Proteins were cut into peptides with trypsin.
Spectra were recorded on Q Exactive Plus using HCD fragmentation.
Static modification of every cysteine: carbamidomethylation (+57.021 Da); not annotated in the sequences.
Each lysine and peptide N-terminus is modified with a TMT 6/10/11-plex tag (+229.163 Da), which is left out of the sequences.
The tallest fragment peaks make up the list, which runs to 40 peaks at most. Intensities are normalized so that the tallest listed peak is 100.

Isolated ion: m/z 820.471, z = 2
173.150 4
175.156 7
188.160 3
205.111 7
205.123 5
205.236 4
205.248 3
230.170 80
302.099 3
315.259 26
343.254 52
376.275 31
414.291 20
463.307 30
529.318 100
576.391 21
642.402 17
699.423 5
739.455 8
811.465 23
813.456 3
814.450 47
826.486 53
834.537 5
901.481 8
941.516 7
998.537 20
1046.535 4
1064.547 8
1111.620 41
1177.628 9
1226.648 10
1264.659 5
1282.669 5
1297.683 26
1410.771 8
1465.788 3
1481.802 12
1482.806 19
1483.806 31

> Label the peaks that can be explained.
230.170 -> tag ion; 315.259 -> a1; 343.254 -> b1; 376.275 -> y1; 414.291 -> b2; 463.307 -> y2; 529.318 -> b3; 576.391 -> y3; 642.402 -> b4; 699.423 -> b5; 739.455 -> y4; 811.465 -> p-H2O^2+; 814.450 -> b6; 826.486 -> y5; 901.481 -> b7; 941.516 -> y6; 998.537 -> y7; 1046.535 -> b8-H2O; 1064.547 -> b8; 1111.620 -> y8; 1177.628 -> b9; 1226.648 -> y9; 1264.659 -> b10; 1297.683 -> y10

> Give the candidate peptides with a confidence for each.
IADLGDSYLSK
Assignment confidence: 0.99